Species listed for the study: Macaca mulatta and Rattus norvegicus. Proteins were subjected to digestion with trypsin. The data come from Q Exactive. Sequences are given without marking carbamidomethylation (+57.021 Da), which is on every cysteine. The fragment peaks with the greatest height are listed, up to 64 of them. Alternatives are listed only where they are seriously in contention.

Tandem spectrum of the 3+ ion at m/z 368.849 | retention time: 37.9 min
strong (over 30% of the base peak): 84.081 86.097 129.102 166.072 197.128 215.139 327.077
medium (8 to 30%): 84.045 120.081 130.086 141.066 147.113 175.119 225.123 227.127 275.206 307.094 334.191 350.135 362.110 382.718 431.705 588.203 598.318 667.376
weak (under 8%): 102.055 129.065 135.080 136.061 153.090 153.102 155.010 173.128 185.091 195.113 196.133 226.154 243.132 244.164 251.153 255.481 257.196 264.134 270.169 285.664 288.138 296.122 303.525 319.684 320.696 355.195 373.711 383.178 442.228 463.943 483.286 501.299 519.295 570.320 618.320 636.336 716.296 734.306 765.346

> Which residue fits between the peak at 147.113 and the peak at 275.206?
Spacing 128.093 -> lysine (K), residue mass 128.095.

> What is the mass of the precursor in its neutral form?
1103.525 Da = 3 × (m/z − 1.00728).

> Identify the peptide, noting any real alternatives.
ELPPS(ph)PEKK
Match probability: 99%

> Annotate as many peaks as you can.
m/z 84.05: imm(E-H2O)
m/z 84.08: imm(K-NH3)
m/z 86.10: imm(L/I)
m/z 102.06: a1
m/z 129.10: y1-H2O
m/z 130.09: y1-NH3
m/z 147.11: y1
m/z 215.14: a2
m/z 225.12: b2-H2O
m/z 243.13: b2
m/z 251.15: y4++
m/z 257.20: y2-H2O
m/z 275.21: y2
m/z 285.66: y5-H3PO4++
m/z 288.14: y7+++
m/z 334.19: y6-H3PO4++
m/z 355.20: internal-PEK
m/z 362.11: internal-PPS(ph)
m/z 382.72: y7-H3PO4++
m/z 383.18: y6++
m/z 431.71: y7++
m/z 483.29: y4-H2O
m/z 501.30: y4
m/z 570.32: y5-H3PO4
m/z 588.20: internal-PPS(ph)PE
m/z 667.38: y6-H3PO4
m/z 716.30: internal-PPS(ph)PEK
m/z 765.35: y6